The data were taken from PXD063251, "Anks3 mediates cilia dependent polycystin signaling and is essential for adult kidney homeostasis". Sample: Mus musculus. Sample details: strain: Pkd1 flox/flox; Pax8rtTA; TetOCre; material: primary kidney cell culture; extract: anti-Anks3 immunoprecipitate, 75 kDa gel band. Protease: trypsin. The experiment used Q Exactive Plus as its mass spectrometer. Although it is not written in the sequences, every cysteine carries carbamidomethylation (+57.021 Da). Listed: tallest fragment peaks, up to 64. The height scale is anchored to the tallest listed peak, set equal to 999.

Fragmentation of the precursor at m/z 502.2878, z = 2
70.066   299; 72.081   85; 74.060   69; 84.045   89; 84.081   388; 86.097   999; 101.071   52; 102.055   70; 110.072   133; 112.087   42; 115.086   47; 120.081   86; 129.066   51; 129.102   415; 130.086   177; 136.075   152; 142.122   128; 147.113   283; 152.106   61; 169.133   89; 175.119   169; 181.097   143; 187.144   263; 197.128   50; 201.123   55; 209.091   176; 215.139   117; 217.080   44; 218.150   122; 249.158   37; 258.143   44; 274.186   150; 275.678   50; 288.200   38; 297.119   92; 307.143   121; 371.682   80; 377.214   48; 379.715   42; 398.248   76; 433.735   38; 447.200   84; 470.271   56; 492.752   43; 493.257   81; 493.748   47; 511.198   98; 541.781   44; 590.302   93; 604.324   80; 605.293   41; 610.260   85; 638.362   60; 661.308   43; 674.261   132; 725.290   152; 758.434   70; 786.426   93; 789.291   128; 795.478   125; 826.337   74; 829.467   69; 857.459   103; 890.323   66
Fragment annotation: [(147.113, "y1"), (218.150, "y2"), (795.478, "y7"), (398.248, "y7++"), (209.091, "b2"), (590.302, "b5"), (786.426, "b7"), (857.459, "b8"), (129.102, "y1-H2O"), (130.086, "y1-NH3"), (201.123, "y2-NH3"), (84.045, "a1"), (181.097, "a2"), (758.434, "a7"), (829.467, "a8"), (70.066, "immonium P"), (72.081, "immonium V"), (84.081, "immonium K-NH3"), (101.071, "immonium Q"), (112.087, "immonium R-NH3")]
Best match: (pyro)-QPPQRPVAK, 99%
Mods: cyclisation to pyroglutamate on the N-terminus; Chemical formula: C45H74N14O12; Calculated monoisotopic mass: 1002.5611 Da; Precursor mass error: -0.0 ppm; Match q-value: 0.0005; From protein: Coiled-coil domain-containing protein 86 (Ccdc86, Q9JJ89); Taxon: Mus musculus; Precursor neutral mass: 1002.561 Da